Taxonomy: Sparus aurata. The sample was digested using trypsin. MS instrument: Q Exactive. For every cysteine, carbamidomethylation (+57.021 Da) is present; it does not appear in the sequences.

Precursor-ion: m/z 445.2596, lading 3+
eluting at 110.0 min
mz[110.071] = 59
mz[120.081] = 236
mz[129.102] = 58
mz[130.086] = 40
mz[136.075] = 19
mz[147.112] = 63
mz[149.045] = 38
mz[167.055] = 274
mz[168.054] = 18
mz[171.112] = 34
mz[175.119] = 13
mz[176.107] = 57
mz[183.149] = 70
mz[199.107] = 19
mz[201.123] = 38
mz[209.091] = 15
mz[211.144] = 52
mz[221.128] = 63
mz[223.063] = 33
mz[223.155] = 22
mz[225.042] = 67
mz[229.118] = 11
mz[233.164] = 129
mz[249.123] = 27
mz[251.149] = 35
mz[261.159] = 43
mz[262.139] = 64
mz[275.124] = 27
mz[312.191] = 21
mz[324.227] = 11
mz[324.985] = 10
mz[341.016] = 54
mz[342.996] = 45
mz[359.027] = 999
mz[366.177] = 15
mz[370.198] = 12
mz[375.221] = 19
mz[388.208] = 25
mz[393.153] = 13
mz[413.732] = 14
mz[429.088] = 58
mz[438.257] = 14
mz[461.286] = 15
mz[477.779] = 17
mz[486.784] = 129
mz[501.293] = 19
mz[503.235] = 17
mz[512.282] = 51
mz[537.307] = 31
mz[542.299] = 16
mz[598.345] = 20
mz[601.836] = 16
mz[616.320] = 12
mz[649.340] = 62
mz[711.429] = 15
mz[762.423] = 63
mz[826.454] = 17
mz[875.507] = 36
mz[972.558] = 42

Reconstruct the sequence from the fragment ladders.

The precursor has m/z 445.2596 and charge 3+, which gives a neutral mass of 1332.757 Da.

The y ions, taken from the C-terminus, build up from water plus a proton (19.018):
y1 147.112: +128.094 = K
y2 262.139: +115.027 = D
y3 375.221: +113.082 = L/I
y4 512.282: +137.061 = H
y5 649.340: +137.058 = H
y6 762.423: +113.083 = L/I
y7 875.507: +113.084 = L/I
y8 972.558: +97.051 = P
From the last y ion up to MH+: 361.21 = an unresolved gap

These singly charged ions give only part of the sequence: [gap 361.21]PLLHHLDK. I and L are not distinguished.

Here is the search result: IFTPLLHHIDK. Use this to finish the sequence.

IFT weighs 361.200, for the gap of 361.21.
Whole peptide: calculated 1332.755 Da, measured 1332.757.

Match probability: 99%
Peak assignments:
110.071  immonium H
120.081  immonium F
129.102  y1-H2O+
130.086  y1-NH3+
147.112  y1+
233.164  a2+
261.159  b2+
262.139  y2+
312.191  internal TPL
324.227  internal PLL
366.177  internal HID
375.221  y3+
388.208  internal LHH
438.257  y7++
461.286  internal PLLH
477.779  y8-H2O++
486.784  y8++
501.293  internal LLHH
503.235  internal HHID
512.282  y4+
537.307  y9++
598.345  internal PLLHH
601.836  y10-H2O++
649.340  y5+
711.429  internal PLLHHI
762.423  y6+
875.507  y7+
972.558  y8+